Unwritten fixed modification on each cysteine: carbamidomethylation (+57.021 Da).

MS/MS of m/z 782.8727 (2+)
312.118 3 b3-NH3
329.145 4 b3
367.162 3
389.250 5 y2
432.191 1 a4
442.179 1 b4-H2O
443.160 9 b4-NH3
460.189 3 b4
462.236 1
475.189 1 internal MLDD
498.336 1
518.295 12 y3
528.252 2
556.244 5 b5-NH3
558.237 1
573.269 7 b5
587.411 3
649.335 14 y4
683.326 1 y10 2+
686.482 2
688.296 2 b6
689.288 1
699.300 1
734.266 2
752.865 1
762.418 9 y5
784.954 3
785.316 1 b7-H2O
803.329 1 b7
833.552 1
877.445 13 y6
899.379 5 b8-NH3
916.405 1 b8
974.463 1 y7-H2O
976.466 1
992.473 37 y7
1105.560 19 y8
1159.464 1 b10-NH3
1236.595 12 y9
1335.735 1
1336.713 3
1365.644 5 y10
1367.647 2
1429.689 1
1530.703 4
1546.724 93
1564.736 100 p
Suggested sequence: QAEMLDDLMEK[+86.0368]R
Match confidence: fairly high
Other candidates: n/a
PTMs: hydroxyisobutyrylation on K11
Calculated mass: 1563.7273 Da
From protein: Adenylate kinase 2, mitochondrial (Ak2, Q9WTP6)
Precursor neutral mass: 1563.731 Da
Order not fixed by the main ion series: Q1-A2, K11-R12

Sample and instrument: organism=Mus musculus. The protease used was trypsin. Instrument: timsTOF Pro. Multiply charged fragments may be listed at their singly charged m/z, since the data were charge-deconvoluted.